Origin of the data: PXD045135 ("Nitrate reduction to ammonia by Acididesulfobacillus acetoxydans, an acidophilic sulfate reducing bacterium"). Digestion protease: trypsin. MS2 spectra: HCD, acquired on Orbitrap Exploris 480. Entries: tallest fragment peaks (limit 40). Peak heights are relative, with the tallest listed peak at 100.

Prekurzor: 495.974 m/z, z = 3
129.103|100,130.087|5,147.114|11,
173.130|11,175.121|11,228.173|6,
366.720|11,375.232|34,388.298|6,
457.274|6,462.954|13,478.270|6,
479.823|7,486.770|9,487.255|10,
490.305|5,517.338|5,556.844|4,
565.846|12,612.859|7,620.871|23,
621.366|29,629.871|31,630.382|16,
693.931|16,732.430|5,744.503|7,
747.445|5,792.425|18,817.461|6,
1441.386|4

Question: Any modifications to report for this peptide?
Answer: Nope.

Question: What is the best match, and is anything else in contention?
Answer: VKQGDTLKVEKLK, firm, 99%

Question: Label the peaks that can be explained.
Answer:
  129.103 y1-H2O
  130.087 y1-NH3
  147.114 y1
  228.173 b2
  388.298 y3
  462.954 y12+++
  479.823 y8++
  490.305 precursor-NH3+++
  517.338 y4
  556.844 y10-H2O++
  565.846 y10++
  620.871 y11-H2O++
  621.366 y11-NH3++
  629.871 y11++
  693.931 y12++
  744.503 y6